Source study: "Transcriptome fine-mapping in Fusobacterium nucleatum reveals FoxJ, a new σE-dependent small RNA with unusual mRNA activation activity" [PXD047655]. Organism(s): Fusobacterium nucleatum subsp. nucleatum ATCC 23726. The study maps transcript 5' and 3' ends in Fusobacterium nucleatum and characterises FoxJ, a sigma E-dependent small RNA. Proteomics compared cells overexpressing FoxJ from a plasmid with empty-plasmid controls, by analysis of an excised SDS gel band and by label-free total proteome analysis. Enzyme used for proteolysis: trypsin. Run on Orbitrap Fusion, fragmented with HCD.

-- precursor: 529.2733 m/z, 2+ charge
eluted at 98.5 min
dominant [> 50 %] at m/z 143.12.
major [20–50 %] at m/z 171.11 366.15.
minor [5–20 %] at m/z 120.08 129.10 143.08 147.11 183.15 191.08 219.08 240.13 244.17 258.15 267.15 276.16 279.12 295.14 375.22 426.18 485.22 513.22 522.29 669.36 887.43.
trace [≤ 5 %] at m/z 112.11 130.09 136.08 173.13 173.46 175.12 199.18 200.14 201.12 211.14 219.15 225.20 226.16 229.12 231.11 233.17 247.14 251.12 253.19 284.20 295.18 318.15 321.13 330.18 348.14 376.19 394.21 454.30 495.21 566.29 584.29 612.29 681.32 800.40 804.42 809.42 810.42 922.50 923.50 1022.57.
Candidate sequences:
#1 GISMFFVEK, very high, 99%
Calculated mass: 1056.5314 Da | Matched intensity: 76% | Backbone bonds with an ion: 7 of 8 | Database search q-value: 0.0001 | Measured neutral mass: 1056.532 Da | Order not fixed by the main ion series: G1-I2
Peak assignments: immonium F 120.08, y1-18 129.10, y1-17 130.09, a2 143.12, y1 147.11, b2 171.11, internal IS-28 173.13, internal SM-28 191.08, internal IS 201.12, internal SM 219.08, internal FV-28 219.15, internal VE 229.12, b3-18 240.13, internal FV 247.14, internal MF-28 251.12, b3 258.15, internal FF-28 267.15, y2 276.16, internal MF 279.12, internal FF 295.14, internal SMF-18 348.14, internal SMF 366.15, y3 375.22, internal FVE 376.19, internal FFV 394.21, internal MFF 426.18, internal SMFF 513.22, y4 522.29, y5 669.36, y6 800.40, y7 887.43